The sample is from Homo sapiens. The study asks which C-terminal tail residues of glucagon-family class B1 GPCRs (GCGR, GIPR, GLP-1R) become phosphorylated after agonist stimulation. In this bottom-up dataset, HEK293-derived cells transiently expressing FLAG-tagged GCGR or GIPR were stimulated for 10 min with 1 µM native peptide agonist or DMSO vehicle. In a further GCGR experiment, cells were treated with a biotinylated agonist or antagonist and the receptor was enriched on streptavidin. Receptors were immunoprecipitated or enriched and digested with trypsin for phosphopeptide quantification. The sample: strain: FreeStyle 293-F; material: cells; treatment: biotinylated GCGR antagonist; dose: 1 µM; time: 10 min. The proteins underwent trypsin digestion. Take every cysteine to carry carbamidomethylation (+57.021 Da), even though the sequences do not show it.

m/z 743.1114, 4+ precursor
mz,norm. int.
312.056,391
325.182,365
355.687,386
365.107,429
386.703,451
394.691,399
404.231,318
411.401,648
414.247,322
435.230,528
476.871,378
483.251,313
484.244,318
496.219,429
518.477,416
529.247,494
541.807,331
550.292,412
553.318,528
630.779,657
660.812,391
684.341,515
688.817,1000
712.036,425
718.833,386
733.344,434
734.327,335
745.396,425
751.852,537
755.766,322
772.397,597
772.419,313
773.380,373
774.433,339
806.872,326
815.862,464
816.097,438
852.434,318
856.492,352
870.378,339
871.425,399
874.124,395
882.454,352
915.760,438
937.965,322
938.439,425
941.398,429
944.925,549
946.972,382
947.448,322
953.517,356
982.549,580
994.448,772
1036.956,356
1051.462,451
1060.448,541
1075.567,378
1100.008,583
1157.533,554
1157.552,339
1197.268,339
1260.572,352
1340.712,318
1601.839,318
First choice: MLATQLNPLVEEEQLSSNCVCQIHR, probability 90%
Modified residues: only the fixed ones
Formula: C123H205N37O42S3
Calculated mass: 2968.4205 Da
Matched intensity: 19%
Cleavages seen: 6 of 24
Observed mass: 2968.416 Da
Cleavage: one end was not made by the enzyme
Annotation: [(553.318, "y4"), (630.779, "y10 2+"), (733.344, "y18 3+"), (772.397, "b7"), (806.872, "y13-H2O 2+"), (815.862, "y13 2+"), (852.434, "b8-NH3"), (944.925, "y15 2+"), (982.549, "b9"), (994.448, "y16 2+")]